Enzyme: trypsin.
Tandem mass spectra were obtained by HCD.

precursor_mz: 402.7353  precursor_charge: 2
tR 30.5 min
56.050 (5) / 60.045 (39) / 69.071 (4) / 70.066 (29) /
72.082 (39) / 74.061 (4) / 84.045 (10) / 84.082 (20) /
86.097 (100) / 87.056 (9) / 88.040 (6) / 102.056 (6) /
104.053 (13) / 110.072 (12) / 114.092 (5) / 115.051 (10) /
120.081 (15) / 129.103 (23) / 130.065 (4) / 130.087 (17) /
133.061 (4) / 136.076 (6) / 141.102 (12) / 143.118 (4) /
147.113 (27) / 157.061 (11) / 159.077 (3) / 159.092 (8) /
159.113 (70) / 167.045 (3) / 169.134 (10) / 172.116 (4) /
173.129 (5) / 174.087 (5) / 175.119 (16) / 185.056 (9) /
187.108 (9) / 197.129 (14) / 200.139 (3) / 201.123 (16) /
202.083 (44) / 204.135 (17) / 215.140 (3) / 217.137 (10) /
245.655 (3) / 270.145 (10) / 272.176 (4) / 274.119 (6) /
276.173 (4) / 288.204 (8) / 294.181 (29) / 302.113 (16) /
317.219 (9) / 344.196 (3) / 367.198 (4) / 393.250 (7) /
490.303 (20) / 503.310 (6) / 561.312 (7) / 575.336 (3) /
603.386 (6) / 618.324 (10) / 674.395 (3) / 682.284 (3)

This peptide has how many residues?
A total of 7 residues.

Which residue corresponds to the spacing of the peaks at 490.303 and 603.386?
Measured gap 113.083 versus residue mass 113.084: a match to leucine or isoleucine (L/I).

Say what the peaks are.
y1 +K: 147.113
y2 +F: 294.181
y3 +V: 393.250
y4 +P: 490.303
y4^2: 245.655
y5 +L: 603.386
b2 +SN: 202.083
y1-H2O: 129.103
y1-NH3: 130.087
y2-H2O: 276.173
b2-NH3: 185.056
a1: 60.045
a2: 174.087
int. PV-CO: 169.134
int. PV: 197.129
int. PVF: 344.196
immonium P: 70.066
immonium V: 72.082
immonium K-NH3: 84.082
immonium L/I: 86.097
immonium N: 87.056
immonium F: 120.081

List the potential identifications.
SNLPVFK (confident, 99%)

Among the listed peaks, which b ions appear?
b2.